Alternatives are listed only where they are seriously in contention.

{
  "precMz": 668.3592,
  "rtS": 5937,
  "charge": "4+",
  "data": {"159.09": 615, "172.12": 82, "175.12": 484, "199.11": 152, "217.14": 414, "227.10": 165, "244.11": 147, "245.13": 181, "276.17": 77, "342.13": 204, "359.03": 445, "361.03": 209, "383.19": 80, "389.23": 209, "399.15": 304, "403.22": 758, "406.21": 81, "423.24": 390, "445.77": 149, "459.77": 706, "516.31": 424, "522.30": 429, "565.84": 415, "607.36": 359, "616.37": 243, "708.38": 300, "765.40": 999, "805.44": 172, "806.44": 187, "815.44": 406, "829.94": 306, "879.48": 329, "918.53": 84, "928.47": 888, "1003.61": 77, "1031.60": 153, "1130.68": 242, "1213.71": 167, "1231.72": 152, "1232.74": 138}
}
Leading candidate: LAARQGAHIIVTPEDGIYGWVFTR
ID confidence: very high, 99%
Calculated mass: 2669.4078 Da
Precursor error: -0.0 ppm
Matched intensity: 79%
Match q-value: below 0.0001
Annotation:
y1: 175.12
y2: 276.17
y3: 423.24
y4: 522.30
y5: 708.38
y6: 765.40
y7: 928.47
b8: 805.44
b8(2+): 403.22
b9: 918.53
b9(2+): 459.77
b10: 1031.60
b10(2+): 516.31
b11: 1130.68
b11(2+): 565.84
b12: 1231.72
b12(2+): 616.37
b16(2+): 815.44
y3-NH3: 406.21
b12-H2O: 1213.71
b12-H2O(2+): 607.36
b16-H2O(2+): 806.44
a10: 1003.61
TP internal: 199.11
PE internal: 227.10
GW internal: 244.11
PED internal: 342.13
PEDG internal: 399.15
Imm-W: 159.09

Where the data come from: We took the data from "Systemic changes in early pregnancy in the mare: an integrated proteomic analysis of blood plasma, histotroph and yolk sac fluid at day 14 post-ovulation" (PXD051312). Organism: Equus caballus. The digesting enzyme was trypsin. The data were collected using HCD fragmentation.